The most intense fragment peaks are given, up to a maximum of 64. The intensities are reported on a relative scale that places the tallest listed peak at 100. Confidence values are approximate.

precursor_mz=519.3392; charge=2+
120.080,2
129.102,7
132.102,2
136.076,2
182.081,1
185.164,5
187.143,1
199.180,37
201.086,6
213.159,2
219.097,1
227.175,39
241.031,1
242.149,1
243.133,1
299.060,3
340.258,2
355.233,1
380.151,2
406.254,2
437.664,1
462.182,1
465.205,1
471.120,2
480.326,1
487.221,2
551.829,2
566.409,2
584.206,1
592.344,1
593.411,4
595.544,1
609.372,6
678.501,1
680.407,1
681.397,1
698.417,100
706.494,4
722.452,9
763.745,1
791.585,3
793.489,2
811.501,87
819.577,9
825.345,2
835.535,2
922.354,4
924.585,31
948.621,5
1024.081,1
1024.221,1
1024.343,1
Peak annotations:
219.097  y2+ +EA
698.417  y6+
811.501  y7+ +L
406.254  y7++
924.585  y8+ +L
227.175  b2+ +IL
340.258  b3+ +L
593.411  b5+ +PR
706.494  b6+ +I
819.577  b7+ +I
948.621  b8+ +E
201.086  y2-H2O+
680.407  y6-H2O+
681.397  y6-NH3+
793.489  y7-H2O+
199.180  a2+
678.501  a6+
791.585  a7+
243.133  int(IE)
480.326  int(LLPR)
609.372  int(PRIIE)
Putative IDs: {"ILLPRIIEA": "99%"}
PTMs: none | Monoisotopic mass: 1036.6645 Da | Mass error: -0.6 ppm | Matched intensity: 83% | Cleavages seen: 7 of 8 | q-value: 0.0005 | Neutral mass: 1036.664 Da

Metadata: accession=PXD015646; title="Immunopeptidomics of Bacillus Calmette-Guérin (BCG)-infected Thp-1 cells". The study looks for mycobacterial peptides presented by HLA molecules on THP-1 macrophages infected with BCG, to find new tuberculosis vaccine antigens. HLA class I (W6/32) peptides were eluted from infected cells under several conditions (live or heat-killed BCG, with or without IFN-gamma plus anti-IL10, harvested at 1 or 7 days). Each sample was split into two HPLC fraction pools. Recorded for this sample: organism: Homo sapiens infected with Mycobacterium bovis BCG; strain: THP-1; material: macrophage-like cells (PMA-differentiated); treatment: infection with BCG-GFP; extract: HLA class I-bound peptides (W6/32 immunoprecipitation); fraction: pooled odd HPLC fractions. The samples were not digested with a protease. Spectra from Orbitrap Fusion Lumos.